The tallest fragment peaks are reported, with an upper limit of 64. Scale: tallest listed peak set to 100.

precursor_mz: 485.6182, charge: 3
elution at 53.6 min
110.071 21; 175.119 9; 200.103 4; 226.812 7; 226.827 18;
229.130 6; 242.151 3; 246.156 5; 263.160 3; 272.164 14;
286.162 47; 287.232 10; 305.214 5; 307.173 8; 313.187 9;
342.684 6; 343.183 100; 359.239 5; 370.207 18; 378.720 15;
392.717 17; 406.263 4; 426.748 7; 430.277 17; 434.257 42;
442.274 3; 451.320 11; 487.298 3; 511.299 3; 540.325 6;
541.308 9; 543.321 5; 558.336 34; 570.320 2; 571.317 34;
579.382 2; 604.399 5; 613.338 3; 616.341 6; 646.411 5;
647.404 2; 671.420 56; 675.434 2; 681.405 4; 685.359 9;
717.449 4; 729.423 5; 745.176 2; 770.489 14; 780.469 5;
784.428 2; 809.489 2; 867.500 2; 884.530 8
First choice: [+304.2071]-EHNVLQAIAR
Est. probability: 0.99
Theoretical neutral mass: 1453.8326 Da | Mass error: +0.1 ppm | Cleavages seen: 9 of 9
Identified fragments: Imm-H 110.071; y1 175.119; int. QA 200.103; y2-NH3 229.130; int. LQ 242.151; y2 246.156; b2 2+ 286.162; whole tag 305.214; int. LQA 313.187; b3 2+ 343.183; y3 359.239; b4 2+ 392.717; a1 406.263; y4 430.277; b1 434.257; y9 2+ 511.299; y5-NH3 541.308; a2 543.321; y5 558.336; b2 571.317; y6 671.420; b3 685.359; y7 770.489; b4 784.428; y8-NH3 867.500; y8 884.530

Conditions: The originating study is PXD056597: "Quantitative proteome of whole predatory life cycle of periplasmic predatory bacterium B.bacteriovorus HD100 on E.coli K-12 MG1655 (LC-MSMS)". Organism of origin: Bdellovibrio bacteriovorus HD100. Conditions of this sample: strain: HD100 and K-12 MG1655; material: cell pellet; genotype: wild type; medium: Ca/HEPES buffer. The digestion used trypsin. The mass spectrometer was Orbitrap Fusion Lumos.